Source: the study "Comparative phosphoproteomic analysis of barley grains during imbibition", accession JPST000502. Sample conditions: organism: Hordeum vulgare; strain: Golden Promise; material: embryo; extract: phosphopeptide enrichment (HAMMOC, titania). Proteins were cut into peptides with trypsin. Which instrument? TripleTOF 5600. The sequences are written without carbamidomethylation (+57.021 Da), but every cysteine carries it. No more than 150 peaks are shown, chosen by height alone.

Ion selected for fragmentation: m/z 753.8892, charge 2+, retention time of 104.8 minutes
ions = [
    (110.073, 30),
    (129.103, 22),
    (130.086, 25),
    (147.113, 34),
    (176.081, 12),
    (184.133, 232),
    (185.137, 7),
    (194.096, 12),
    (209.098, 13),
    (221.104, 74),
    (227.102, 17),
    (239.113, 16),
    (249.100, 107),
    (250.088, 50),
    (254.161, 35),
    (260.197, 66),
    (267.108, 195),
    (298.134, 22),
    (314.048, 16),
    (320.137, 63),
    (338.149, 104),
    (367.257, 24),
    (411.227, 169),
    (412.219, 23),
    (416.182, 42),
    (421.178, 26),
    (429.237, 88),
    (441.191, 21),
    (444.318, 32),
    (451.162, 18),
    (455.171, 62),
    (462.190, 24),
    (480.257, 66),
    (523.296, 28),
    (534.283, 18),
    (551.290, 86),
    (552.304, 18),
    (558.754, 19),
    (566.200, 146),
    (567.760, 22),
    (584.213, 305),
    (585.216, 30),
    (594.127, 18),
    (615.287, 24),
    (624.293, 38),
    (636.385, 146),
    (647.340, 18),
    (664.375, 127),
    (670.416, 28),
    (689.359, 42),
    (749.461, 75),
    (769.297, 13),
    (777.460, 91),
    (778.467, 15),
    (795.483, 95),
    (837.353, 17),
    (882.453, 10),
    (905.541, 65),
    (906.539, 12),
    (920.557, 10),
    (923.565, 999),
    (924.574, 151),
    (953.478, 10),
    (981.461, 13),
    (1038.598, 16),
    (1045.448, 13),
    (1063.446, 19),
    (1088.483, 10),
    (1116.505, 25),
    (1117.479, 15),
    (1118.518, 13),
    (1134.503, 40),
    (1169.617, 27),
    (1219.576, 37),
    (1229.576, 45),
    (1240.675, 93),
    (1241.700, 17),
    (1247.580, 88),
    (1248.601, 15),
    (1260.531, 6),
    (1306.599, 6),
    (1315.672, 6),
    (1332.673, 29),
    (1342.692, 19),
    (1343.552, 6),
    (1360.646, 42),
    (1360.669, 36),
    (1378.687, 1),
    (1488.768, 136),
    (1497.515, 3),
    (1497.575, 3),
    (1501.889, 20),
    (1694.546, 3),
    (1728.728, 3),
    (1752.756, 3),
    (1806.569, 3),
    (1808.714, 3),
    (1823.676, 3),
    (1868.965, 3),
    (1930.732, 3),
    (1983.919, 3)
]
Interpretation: EHAMDPRPEAIIK
Probability: 99%
Mods: none | Molecular formula: C65H107N19O20S | Calculated mass: 1505.7660 Da | Matched intensity: 65% | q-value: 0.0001 | Measured neutral mass: 1505.764 Da
Assignments:
ion	m/z
Imm-H	110.073
y1-H2O	129.103
y1-NH3	130.086
y1	147.113
int. PE	227.102
a2	239.113
b2-H2O	249.100
int. PR	254.161
y2	260.197
b2	267.108
b3-H2O	320.137
b3	338.149
y4	444.318
int. HAMD	455.171
int. PRPE	480.257
int. PRPEA	551.290
b10-H2O 2+	558.754
b5-H2O	566.200
b10 2+	567.760
b5	584.213
b5 13C	585.216
b11-H2O 2+	615.287
b11 2+	624.293
int. PRPEAI	664.375
y6	670.416
y12 2+	689.359
b7	837.353
y8-H2O	905.541
y8-H2O 13C	906.539
y8	923.565
y8 13C	924.574
y9	1038.598
b9-H2O	1045.448
b9	1063.446
b10-H2O	1116.505
b10-NH3	1117.479
b10	1134.503
y10	1169.617
b11-H2O	1229.576
y11	1240.675
b11	1247.580
a12	1332.673
b12	1360.669